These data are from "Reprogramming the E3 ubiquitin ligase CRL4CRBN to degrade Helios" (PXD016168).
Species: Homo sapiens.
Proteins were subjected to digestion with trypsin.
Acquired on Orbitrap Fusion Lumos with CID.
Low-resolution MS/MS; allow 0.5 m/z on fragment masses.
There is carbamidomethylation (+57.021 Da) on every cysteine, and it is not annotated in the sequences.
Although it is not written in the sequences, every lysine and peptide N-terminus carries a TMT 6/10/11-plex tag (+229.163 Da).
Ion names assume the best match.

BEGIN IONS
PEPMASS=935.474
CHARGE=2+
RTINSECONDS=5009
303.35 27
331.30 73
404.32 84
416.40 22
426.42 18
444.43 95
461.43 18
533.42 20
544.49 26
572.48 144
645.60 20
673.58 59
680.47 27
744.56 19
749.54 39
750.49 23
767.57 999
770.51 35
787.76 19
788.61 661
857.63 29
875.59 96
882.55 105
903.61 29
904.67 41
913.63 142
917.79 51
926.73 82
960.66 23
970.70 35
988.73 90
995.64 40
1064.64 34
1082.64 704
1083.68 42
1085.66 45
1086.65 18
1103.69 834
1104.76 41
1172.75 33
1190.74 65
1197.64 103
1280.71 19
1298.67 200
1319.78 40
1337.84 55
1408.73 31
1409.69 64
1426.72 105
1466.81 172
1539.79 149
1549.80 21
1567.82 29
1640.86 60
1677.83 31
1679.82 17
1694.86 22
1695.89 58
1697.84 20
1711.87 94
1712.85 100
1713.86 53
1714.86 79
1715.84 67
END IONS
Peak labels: 404.32 (y3 +TQR) | 533.42 (y4 +E) | 680.47 (y5 +F) | 767.57 (y6 +S) | 882.55 (y7 +D) | 995.64 (y8 +I) | 1082.64 (y9 +S) | 1197.64 (y10 +D) | 1298.67 (y11 +T) | 1426.72 (y12 +Q) | 1539.79 (y13 +L) | 331.30 (b1 +T) | 444.43 (b2 +L) | 572.48 (b3 +Q) | 673.58 (b4 +T) | 788.61 (b5 +D) | 875.59 (b6 +S) | 988.73 (b7 +I) | 1103.69 (b8 +D) | 1190.74 (b9 +S) | 1337.84 (b10 +F) | 1466.81 (b11 +E) | 1567.82 (b12 +T) | 1695.89 (b13 +Q) | 749.54 (y6-H2O) | 1064.64 (y9-H2O) | 1280.71 (y11-H2O) | 1408.73 (y12-H2O) | 1409.69 (y12-NH3) | 426.42 (b2-H2O) | 857.63 (b6-H2O) | 970.70 (b7-H2O) | 1085.66 (b8-H2O) | 1172.75 (b9-H2O) | 1319.78 (b10-H2O) | 1549.80 (b12-H2O) | 1677.83 (b13-H2O) | 416.40 (a2) | 544.49 (a3) | 960.66 (a7) | 926.73 (precursor-H2O 2+) | 1083.68 (y9 iso1) | 1104.76 (b8 iso1)
Best candidate: TLQTDSIDSFETQR
Posterior probability: 99%
PTMs: only the fixed ones; Formula: C76[13C]4H129N20[15N]O30; Intensity explained: 86%; Backbone bonds with an ion: 13 of 13; Protein match: Retinoblastoma-associated protein (RB1, P06400); Position in protein: 342-355; Organism: Homo sapiens; Stretches of unproven order: none